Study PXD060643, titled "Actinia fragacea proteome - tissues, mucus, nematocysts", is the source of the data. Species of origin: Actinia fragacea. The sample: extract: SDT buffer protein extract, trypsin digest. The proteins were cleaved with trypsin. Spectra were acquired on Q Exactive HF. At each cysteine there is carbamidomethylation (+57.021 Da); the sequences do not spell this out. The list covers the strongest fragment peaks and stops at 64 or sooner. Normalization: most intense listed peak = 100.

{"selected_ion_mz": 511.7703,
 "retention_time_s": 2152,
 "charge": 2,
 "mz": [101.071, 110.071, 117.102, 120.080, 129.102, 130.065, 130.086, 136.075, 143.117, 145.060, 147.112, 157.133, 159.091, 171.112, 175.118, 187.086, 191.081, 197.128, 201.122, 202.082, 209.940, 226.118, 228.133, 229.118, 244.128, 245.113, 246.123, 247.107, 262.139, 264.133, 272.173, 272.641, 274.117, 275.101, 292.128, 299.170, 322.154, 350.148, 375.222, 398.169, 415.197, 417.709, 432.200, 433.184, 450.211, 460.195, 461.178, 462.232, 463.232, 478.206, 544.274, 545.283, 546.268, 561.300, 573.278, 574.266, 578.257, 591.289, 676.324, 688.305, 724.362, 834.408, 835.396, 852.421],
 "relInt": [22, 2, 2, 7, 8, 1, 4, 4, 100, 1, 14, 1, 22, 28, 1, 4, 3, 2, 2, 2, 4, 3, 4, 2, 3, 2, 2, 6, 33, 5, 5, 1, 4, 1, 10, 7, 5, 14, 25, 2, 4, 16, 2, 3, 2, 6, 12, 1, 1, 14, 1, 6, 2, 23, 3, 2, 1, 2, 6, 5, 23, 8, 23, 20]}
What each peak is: 147.112 [y1] | 262.139 [y2] | 375.222 [y3] | 561.300 [y4] | 724.362 [y5] | 852.421 [y6] | 171.112 [b2] | 299.170 [b3] | 462.232 [b4] | 129.102 [y1-H2O] | 130.086 [y1-NH3] | 244.128 [y2-H2O] | 245.113 [y2-NH3] | 544.274 [y4-NH3] | 272.641 [y4-NH3^2+] | 834.408 [y6-H2O] | 835.396 [y6-NH3] | 417.709 [y6-H2O^2+] | 143.117 [a2] | 201.122 [internal ID-CO] | 228.133 [internal VQ] | 229.118 [internal ID] | 264.133 [internal QY-CO] | 292.128 [internal QY] | 322.154 [internal YW-CO] | 350.148 [internal YW] | 415.197 [internal WID] | 463.232 [internal YWI] | 478.206 [internal QYW] | 578.257 [internal YWID] | 591.289 [internal QYWI] | 101.071 [imm. Q] | 136.075 [imm. Y] | 159.091 [imm. W]
Suggested sequence: AVQYWIDK
Probability: 0.99
Elemental formula: C49H71N11O13; Calculated mass: 1021.5233 Da; Error: +2.7 ppm; Share of listed intensity explained: 82%; Cleavages seen: 6 of 7; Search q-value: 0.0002; Neutral mass: 1021.526 Da; Specificity: one end was not made by the enzyme